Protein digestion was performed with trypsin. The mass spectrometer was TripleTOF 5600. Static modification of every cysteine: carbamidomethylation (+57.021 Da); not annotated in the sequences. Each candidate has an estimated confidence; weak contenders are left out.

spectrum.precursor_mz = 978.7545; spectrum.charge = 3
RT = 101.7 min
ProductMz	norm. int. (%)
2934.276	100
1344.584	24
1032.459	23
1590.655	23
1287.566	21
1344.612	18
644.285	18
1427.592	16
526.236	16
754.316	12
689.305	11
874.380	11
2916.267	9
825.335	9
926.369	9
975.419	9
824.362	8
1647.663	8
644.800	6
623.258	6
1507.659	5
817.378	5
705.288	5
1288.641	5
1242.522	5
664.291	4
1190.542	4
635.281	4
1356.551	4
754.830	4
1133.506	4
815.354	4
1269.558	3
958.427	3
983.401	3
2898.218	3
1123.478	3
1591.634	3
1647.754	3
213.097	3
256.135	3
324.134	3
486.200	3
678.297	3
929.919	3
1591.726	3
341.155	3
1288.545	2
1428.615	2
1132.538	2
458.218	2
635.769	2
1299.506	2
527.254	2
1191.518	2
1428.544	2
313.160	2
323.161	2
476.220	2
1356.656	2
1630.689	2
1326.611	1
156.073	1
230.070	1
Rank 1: DNQQHMATGTGTGGAYGPGTGTGGAYGQQGH - 0.99
PTMs: none; Formula: C119H176N40O46S; Theoretical neutral mass: 2933.2383 Da; Precursor mass error: +1.1 ppm; Explained intensity: 55%; Backbone bonds with an ion: 19 of 30; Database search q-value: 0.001; Termini: one end was not made by the enzyme; Residues the ladder does not order: D1-Q4, M6-A7, T10-T12, G23-A25, G27-Q28, G30-H31
Peaks accounted for:
  213.097 y2
  341.155 y3
  526.236 y5
  689.305 y6
  874.380 y9
  975.419 y10
  1032.459 y11
  1133.506 y12
  1190.542 y13
  1287.566 y14
  644.285 y14++
  1344.584 y15
  1507.659 y16
  486.200 b4
  623.258 b5
  825.335 b7
  926.369 b8
  983.401 b9
  1242.522 b12
  1356.551 b14
  1427.592 b15
  1590.655 b16
  1647.663 b17
  1123.478 b25++
  324.134 y3-NH3
  1269.558 y14-H2O
  635.281 y14-H2O++
  635.769 y14-NH3++
  664.291 y15-NH3++
  705.288 b15-H2O++
  815.354 b17-H2O++
  1288.545 b28-H2O++